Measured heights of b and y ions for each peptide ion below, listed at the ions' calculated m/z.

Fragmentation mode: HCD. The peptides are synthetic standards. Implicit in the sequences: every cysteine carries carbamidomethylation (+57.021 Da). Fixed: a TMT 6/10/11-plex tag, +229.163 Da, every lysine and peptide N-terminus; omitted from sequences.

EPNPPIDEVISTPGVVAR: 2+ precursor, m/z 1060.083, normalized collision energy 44
175.119	55	y1
246.156	10	y2
359.213	100	b1
444.293	6	y4
456.266	23	b2
501.314	4	y5
570.308	57	b3
598.367	47	y6
667.361	10	b4
699.415	10	y7
764.414	12	b5
775.433	3	y15²⁺
786.447	26	y8
877.498	3	b6
899.531	25	y9
992.525	6	b7
998.599	25	y10
1121.568	8	b8
1127.642	43	y11
1220.636	3	b9
1242.669	18	y12
1355.753	8	y13
1452.806	13	y14
1549.858	11	y15
1760.954	3	y17

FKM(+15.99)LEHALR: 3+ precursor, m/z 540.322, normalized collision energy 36
175.119	100	y1
248.653	3	y4²⁺
288.203	5	y2
359.240	7	y3
367.752	14	b2²⁺
377.239	10	b1
441.270	6	b3²⁺
496.299	55	y4
497.812	4	b4²⁺
562.333	23	b5²⁺
621.863	7	y8²⁺
625.342	16	y5
630.862	22	b6²⁺
666.381	18	b7²⁺
722.923	9	b8²⁺
738.426	12	y6
1242.719	14	y8

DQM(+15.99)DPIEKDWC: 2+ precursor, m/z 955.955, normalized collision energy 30
179.048	4	y1
345.197	68	b1
473.256	24	b2
620.291	8	b3
716.381	16	b8²⁺
735.318	80	b4
773.895	92	b9²⁺
837.413	28	y4
866.934	20	b10²⁺
945.455	4	b6
966.455	16	y5
1074.497	8	b7
1176.592	100	y7
1291.619	8	y8

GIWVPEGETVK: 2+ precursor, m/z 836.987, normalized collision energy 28
287.192	5	b1
376.276	15	y1
400.276	29	b2
475.344	4	y2
494.779	3	y7²⁺
576.392	9	y3
586.355	34	b3
685.423	87	b4
705.434	1	y4
762.456	11	y5
891.498	3	y6
911.519	6	b6
988.551	100	y7
1087.620	12	y8
1097.583	4	b8
1273.699	14	y9
1297.699	3	b10

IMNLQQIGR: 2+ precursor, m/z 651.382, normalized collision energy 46
175.119	49	y1
232.140	10	y2
343.254	59	b1
473.283	9	y4
474.295	43	b2
588.338	100	b3
601.342	11	y5
701.422	32	b4
714.426	5	y6
828.469	9	y7
829.480	23	b5
957.539	3	b6
959.509	14	y8

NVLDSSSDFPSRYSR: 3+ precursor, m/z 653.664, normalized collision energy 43
175.119	77	y1
262.151	9	y2
291.161	3	y4²⁺
344.213	86	b1
383.204	25	y6²⁺
425.214	18	y3
443.282	87	b2
456.738	100	y7²⁺
514.251	2	y8²⁺
556.366	29	b3
644.799	15	y11²⁺
668.347	3	y5
671.393	64	b4
758.425	11	b5
765.400	7	y6
808.389	2	y14²⁺
912.469	6	y7
932.489	2	b7
1047.516	15	b8
1114.528	2	y9

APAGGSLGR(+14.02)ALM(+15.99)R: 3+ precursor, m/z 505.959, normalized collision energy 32
175.119	60	y1
301.207	100	b1
322.154	3	y2
423.753	1	y7²⁺
435.238	6	y3
469.297	17	b3
524.290	3	y10²⁺
526.319	10	b4
541.319	15	b10²⁺
559.809	4	y11²⁺
583.340	23	b5
597.861	35	b11²⁺
608.335	77	y12²⁺
670.372	48	b6
671.379	51	b12²⁺
783.456	4	b7
840.478	6	b8

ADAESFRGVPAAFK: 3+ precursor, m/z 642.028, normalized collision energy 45
301.207	27	b1
376.276	63	y1
381.739	2	y5²⁺
416.234	100	b2
487.271	37	b3
503.761	9	b7²⁺
523.344	41	y2
532.272	7	b8²⁺
581.806	2	b9²⁺
594.381	41	y3
611.369	2	y9²⁺
616.314	73	b4
654.885	3	y10²⁺
665.418	32	y4
665.851	5	b11²⁺
701.370	4	b12²⁺
703.346	59	b5
754.925	7	y12²⁺
762.471	61	y5
850.414	18	b6
861.540	2	y6
918.561	7	y7
1006.516	3	b7

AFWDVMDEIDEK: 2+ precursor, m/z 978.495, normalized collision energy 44
301.207	95	b1
376.276	31	y1
448.276	47	b2
505.318	37	y2
620.345	17	y3
634.355	11	b3
749.382	100	b4
848.450	15	b5
862.472	10	y5
977.499	4	y6
1094.518	15	b7
1223.560	6	b8